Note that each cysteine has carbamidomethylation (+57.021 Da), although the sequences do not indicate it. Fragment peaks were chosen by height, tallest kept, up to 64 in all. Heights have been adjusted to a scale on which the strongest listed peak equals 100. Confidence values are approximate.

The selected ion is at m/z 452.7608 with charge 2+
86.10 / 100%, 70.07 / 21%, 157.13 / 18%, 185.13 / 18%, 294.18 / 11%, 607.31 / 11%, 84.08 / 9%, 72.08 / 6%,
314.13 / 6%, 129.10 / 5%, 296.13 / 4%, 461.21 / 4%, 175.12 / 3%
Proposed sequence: LAIPSEFK
Conf.: probable
Theoretical neutral mass: 903.5066 Da; Mass error: +0.5 ppm; Intensity explained: 96%; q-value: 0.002; Neutral mass: 903.507 Da; Residues whose order the peaks leave open: L1-A2, P4-E6, F7-K8
Fragment assignments:
86.10 / 100% [immonium L/I], 70.07 / 21% [immonium P], 157.13 / 18% [a2], 185.13 / 18% [b2], 294.18 / 11% [y2], 607.31 / 11% [y5], 84.08 / 9% [immonium K-NH3], 72.08 / 6% [?],
314.13 / 6% [int PSE], 129.10 / 5% [y1-H2O], 296.13 / 4% [int PSE-H2O], 461.21 / 4% [int PSEF], 175.12 / 3% [?]

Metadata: The sample material stems from Microbacterium sp. LEw-1055. Sample details: strain: Viu22. Proteins were proteolysed with trypsin. The measurements were made on Q Exactive HF.